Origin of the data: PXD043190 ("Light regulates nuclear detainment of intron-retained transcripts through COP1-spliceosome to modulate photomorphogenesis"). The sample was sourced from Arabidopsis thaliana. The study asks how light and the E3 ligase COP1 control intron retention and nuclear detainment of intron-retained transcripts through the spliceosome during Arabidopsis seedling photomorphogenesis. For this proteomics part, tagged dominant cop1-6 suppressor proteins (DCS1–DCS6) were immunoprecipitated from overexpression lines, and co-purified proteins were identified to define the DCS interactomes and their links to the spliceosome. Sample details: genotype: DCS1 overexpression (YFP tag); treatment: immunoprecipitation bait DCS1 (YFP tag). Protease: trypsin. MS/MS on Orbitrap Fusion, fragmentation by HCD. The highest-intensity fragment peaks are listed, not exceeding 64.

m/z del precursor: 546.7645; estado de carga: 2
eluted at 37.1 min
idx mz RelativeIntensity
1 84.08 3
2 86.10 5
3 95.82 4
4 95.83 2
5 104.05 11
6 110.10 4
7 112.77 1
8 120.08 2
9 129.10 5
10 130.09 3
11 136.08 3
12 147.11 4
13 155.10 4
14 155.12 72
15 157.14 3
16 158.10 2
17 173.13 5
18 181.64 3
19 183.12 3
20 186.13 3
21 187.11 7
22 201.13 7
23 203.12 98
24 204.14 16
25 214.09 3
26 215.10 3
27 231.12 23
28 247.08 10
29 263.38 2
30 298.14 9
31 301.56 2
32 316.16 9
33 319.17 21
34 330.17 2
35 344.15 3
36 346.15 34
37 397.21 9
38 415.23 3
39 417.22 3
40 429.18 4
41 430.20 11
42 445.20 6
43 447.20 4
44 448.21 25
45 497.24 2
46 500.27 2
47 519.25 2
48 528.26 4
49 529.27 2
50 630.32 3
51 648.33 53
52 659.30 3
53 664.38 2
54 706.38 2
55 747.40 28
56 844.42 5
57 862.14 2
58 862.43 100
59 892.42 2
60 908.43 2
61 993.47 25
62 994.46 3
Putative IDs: {"VMDVTVEDGK": 0.99}
Calculated mass: 1091.5169 Da
Precursor mass error: -2.2 ppm
Share of listed intensity explained: 77%
Backbone bonds with an ion: 8 of 9
Peak labels:
ion	m/z
y1	147.11
y2	204.14
y3	319.17
y4	448.21
y6	648.33
y7	747.40
y8	862.43
y9	993.47
y9^2	497.24
b2	231.12
b3	346.15
y1-18	129.10
y1-17	130.09
y2-18	186.13
y2-17	187.11
y4-18	430.20
y5-18	529.27
y6-18	630.32
y6-17^2	316.16
y8-18	844.42
b5-18	528.26
a2	203.12
int(VT-28)	173.13
int(VT-18)	183.12
int(VT)	201.13
int(DV)	215.10
int(MD)	247.08
int(TVE)	330.17
int(DVTV)	415.23
int(TVED)	445.20
int(MDVT)	447.20
imm(K-17)	84.08
imm(M)	104.05